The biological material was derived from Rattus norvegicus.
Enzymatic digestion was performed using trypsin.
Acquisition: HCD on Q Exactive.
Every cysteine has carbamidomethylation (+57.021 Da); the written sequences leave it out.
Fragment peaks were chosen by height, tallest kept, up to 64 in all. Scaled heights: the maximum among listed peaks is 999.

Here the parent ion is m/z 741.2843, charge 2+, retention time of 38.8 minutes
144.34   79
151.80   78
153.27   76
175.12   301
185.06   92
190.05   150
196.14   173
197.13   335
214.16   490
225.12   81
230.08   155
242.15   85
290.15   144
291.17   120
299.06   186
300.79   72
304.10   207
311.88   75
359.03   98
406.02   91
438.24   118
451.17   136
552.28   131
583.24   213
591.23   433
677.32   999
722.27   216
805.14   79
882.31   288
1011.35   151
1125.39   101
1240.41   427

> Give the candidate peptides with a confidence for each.
QIDNECMGDEDR
Certainty: 99%

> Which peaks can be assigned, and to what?
214.16 (a2), 591.23 (y5), 1240.41 (y10), 175.12 (y1), 882.31 (y7), 722.27 (y6), 583.24 (b5-NH3), 304.10 (internal-MGD), 230.08 (internal-DN), 1011.35 (y8), 290.15 (y2), 1125.39 (y9), 242.15 (b2), 225.12 (b2-NH3)

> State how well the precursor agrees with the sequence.
From the calculated m/z, 741.2852, an error of -1.2 ppm follows.

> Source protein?
Apolipoprotein B-100 (Apob, Q7TMA5), residues 461 to 472.

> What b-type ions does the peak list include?
b2.